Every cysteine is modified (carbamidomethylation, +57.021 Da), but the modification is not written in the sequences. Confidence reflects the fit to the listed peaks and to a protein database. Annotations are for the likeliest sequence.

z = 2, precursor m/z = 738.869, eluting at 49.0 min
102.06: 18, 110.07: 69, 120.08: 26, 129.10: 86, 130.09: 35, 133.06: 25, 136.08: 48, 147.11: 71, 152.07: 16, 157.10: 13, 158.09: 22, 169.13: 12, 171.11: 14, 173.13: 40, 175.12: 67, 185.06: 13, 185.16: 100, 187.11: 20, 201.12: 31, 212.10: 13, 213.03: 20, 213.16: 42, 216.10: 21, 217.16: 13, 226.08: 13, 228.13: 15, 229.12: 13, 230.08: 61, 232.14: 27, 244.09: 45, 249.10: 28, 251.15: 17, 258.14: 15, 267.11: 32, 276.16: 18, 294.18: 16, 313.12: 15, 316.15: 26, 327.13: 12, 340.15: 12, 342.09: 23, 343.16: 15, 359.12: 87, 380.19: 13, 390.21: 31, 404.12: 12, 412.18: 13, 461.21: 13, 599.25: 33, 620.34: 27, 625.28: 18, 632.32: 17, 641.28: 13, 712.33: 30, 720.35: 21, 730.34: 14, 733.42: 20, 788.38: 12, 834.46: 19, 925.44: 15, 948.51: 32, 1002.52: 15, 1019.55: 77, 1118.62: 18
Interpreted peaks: imm E at 102.06 | y(1)-H2O at 129.10 | y(1)-NH3 at 130.09 | y(1) at 147.11 | b(2) at 230.08 | b(3)-NH3 at 342.09 | internal NEV at 343.16 | b(3) at 359.12 | y(5) at 620.34 | precursor-NH3²⁺ at 730.34 | y(6) at 733.42 | y(7) at 834.46 | y(8) at 948.51 | y(9)-NH3 at 1002.52 | y(9) at 1019.55 | y(10) at 1118.62
Interpretation: DNEVANTLSETRK
Match confidence: very strong
Other contenders: -
Formula: C59H101N19O25; Intensity explained: 35%; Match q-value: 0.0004; Source protein: Chondroitin sulfate proteoglycan 4 (cpg-24, Q8WSN8); Protein positions: 169-181; Species: Caenorhabditis elegans

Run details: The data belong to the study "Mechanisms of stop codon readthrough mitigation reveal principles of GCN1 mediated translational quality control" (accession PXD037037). Species in the dataset: Caenorhabditis elegans and Homo sapiens. For digestion, trypsin was used. Run on Q Exactive HF, fragmented with HCD.